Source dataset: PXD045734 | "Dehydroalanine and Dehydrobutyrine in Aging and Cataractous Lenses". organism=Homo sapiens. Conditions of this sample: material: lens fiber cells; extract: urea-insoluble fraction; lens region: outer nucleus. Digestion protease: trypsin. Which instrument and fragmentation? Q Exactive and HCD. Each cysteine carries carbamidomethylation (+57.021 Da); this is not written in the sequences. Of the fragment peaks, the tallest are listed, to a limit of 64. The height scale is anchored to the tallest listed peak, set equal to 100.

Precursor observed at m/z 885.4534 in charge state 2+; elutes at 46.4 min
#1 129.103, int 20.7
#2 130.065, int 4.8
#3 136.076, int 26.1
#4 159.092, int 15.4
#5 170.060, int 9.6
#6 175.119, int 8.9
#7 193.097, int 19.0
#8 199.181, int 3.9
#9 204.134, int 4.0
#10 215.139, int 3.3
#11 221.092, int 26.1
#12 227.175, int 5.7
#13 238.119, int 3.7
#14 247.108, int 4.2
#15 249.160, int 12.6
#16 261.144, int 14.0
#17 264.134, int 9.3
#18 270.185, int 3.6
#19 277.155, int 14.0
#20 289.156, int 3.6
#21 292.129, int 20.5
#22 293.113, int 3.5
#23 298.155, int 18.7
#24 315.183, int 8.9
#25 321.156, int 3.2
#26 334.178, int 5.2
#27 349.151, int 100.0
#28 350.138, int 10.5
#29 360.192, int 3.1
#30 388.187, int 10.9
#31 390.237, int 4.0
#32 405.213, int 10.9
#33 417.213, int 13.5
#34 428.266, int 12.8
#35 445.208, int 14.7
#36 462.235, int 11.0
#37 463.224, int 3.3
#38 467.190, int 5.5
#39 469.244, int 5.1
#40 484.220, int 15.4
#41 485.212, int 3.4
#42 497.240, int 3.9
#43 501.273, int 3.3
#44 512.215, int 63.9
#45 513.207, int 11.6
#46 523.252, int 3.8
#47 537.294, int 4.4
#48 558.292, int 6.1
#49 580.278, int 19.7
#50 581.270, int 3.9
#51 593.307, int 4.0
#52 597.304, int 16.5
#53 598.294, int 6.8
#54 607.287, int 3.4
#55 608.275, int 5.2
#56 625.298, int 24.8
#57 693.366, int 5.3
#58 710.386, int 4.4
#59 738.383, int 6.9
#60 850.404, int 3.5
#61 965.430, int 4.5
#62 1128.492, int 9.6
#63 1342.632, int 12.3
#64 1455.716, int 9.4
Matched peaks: y2 = 204.134, y5 = 593.307, y7 = 850.404, y8 = 965.430, y9 = 1128.492, y11 = 1342.632, y12 = 1455.716, b2 = 315.183, b3 = 428.266, y1-H2O = 129.103, y4-NH3 = 462.235, b2-NH3 = 298.155, Y immonium = 136.076, W immonium = 159.092
ID: WKITIYDQENFQGK
Estimated confidence: 99%
Competing matches: nothing close
Molecular formula: C82H120N20O24
Calculated mass: 1768.8784 Da
Share of listed intensity explained: 22%
Bonds covered: 7 of 13
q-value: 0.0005
Protein's organism: Homo sapiens
Precursor neutral mass: 1768.892 Da
Termini: one end was not made by the enzyme